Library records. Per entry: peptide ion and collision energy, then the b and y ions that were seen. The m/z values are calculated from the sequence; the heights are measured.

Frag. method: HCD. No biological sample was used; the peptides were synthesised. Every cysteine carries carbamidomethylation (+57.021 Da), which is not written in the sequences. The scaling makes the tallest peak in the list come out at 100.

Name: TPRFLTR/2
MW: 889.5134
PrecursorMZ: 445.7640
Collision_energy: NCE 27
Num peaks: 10
175.119 100 y1
199.108 6 b2
346.714 29 y5²⁺
355.209 7 b3
389.251 13 y3
395.240 53 y6²⁺
502.277 3 b4
536.319 39 y4
615.361 20 b5
716.409 41 b6

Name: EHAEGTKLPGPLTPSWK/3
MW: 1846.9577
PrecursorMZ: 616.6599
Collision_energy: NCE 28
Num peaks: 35
147.113 8 y1
267.109 42 b2
333.192 4 y2
338.146 14 b3
377.180 1 b7²⁺
414.734 21 y7²⁺
420.224 3 y3
433.722 12 b8²⁺
443.245 2 y8²⁺
467.188 6 b4
482.248 3 b9²⁺
491.771 100 y9²⁺
510.759 4 b10²⁺
517.277 23 y4
524.210 2 b5
548.313 9 y10²⁺
559.285 1 b11²⁺
612.361 2 y11²⁺
615.828 1 b12²⁺
618.325 11 y5
625.258 9 b6
662.885 2 y12²⁺
666.351 3 b13²⁺
691.396 9 y13²⁺
731.409 4 y6
753.353 14 b7
755.917 13 y14²⁺
758.394 2 b15²⁺
791.435 53 y15²⁺
828.461 17 y7
866.437 18 b8
885.483 23 y8
982.536 75 y9
1020.511 1 b10
1095.620 5 y10

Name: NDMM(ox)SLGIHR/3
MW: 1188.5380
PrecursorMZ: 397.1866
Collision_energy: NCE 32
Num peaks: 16
156.593 11 y2²⁺
175.119 57 y1
213.135 4 y3²⁺
230.077 10 b2
241.645 8 y4²⁺
298.187 5 y5²⁺
312.178 47 y2
341.703 7 y6²⁺
361.118 4 b3
415.221 6 y7²⁺
425.262 13 y3
480.741 2 y8²⁺
482.283 100 y4
595.367 21 y5
682.399 41 y6
829.435 4 y7

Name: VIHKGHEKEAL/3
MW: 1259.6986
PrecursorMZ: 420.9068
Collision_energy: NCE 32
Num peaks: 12
132.102 26 y1
203.139 9 y2
213.160 6 b2
392.203 6 y7²⁺
456.251 18 y8²⁺
524.780 100 y9²⁺
529.791 4 b9²⁺
565.309 5 b10²⁺
581.322 26 y10²⁺
726.378 5 y6
783.400 25 y7
911.495 24 y8

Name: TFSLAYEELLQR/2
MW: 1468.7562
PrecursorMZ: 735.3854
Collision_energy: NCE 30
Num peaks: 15
175.119 28 y1
249.123 43 b2
303.178 16 y2
336.155 33 b3
416.262 15 y3
449.239 7 b4
520.277 5 b5
529.346 13 y4
658.388 24 y5
683.340 8 b6
787.431 40 y6
950.494 100 y7
1021.531 85 y8
1134.615 24 y9
1221.647 71 y10

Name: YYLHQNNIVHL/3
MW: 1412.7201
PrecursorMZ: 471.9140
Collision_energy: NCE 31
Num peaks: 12
132.102 100 y1
269.161 64 y2
327.134 5 b2
368.229 12 y3
481.313 3 y4
487.762 28 y8²⁺
544.304 8 y9²⁺
595.356 4 y5
625.836 9 y10²⁺
709.399 7 y6
837.458 9 y7
933.421 5 b7

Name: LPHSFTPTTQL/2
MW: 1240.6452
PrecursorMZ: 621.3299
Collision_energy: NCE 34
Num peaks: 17
132.102 30 y1
211.144 11 b2
260.160 39 y2
342.179 3 b6²⁺
348.203 35 b3
361.208 14 y3
390.706 22 b7²⁺
435.235 15 b4
441.229 18 b8²⁺
491.753 9 b9²⁺
559.309 22 y5
582.303 23 b5
683.351 100 b6
780.404 5 b7
881.452 34 b8
982.499 15 b9
1110.558 10 b10